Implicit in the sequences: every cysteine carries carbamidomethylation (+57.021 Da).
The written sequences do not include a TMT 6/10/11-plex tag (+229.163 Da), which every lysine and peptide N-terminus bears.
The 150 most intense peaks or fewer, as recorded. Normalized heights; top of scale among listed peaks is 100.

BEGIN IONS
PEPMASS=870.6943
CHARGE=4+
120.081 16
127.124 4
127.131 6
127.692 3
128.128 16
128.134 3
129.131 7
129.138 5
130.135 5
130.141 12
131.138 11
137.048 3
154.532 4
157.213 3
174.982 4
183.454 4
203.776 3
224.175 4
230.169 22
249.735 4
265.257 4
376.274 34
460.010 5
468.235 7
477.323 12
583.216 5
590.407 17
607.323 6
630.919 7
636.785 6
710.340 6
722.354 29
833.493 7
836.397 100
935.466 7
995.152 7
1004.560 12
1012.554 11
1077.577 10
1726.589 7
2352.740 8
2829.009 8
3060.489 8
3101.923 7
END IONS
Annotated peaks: 376.274: y1+ +K; 477.323: y2+ +T; 590.407: y3+ +L; 630.919: y7++; 833.493: y10++ +FEE; 1012.554: y13++ +QDD; 607.323: b3+ +EFT; 722.354: b4+ +D; 836.397: b5+ +N; 935.466: b6+ +V; 120.081: immonium F; 230.169: whole tag; 127.124: tag reporter; 127.131: tag reporter; 128.128: tag reporter; 128.134: tag reporter; 129.131: tag reporter; 129.138: tag reporter; 130.135: tag reporter; 130.141: tag reporter; 131.138: tag reporter
Best candidate: EFTDNVSSAFEQDDFEEAKEILTK [0.90]
Elemental formula: C146[13C]12H242N31[15N]3O53
Error: -3.4 ppm
Intensity explained: 72%
Observed mass: 3478.748 Da

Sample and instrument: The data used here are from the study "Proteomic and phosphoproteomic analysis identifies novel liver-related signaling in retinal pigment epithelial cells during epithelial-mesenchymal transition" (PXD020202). The analysed material came from Homo sapiens. Experimental condition: strain: hiPSC-derived retinal pigment epithelium (from IMR-90 fibroblast iPSCs); material: cells. The protease used was trypsin. MS instrument: Q Exactive. The peak lists were processed by MaxQuant, which moves fragments of known charge to their 1+ m/z.